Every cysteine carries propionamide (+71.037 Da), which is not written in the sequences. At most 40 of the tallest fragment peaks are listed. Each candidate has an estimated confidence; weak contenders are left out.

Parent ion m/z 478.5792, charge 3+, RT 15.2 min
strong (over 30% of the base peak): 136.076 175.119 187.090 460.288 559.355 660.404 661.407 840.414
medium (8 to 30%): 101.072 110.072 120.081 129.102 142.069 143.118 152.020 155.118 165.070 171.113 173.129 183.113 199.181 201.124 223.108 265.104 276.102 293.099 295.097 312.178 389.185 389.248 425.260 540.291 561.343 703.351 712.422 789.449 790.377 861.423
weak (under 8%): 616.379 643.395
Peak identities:
y1 +R 175.12
y2 +H 312.18
y3 +L 425.26
y4 +D 540.29
y5 +Y 703.35
y6 +S 790.38
y7 +A 861.42
b2 +M(+15.99)Q 276.10
b3 +L 389.19
imm. Q 101.07
imm. H 110.07
imm. Y 136.08
Top hit: M(+15.99)QLLAASYDLHR 0.99
Modifications: oxidation on M1; Precursor mass error: +1.7 ppm; Bonds covered: 9 of 11; Source protein: Spectrin beta chain, erythrocytic (SPTB, P11277); Taxon: Homo sapiens; Neutral mass: 1432.716 Da; Residues whose order the peaks leave open: M1-Q2, L4-A5

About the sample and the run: Source organism: Homo sapiens. Proteolytic enzyme: trypsin. Spectra were recorded on Q Exactive using HCD fragmentation.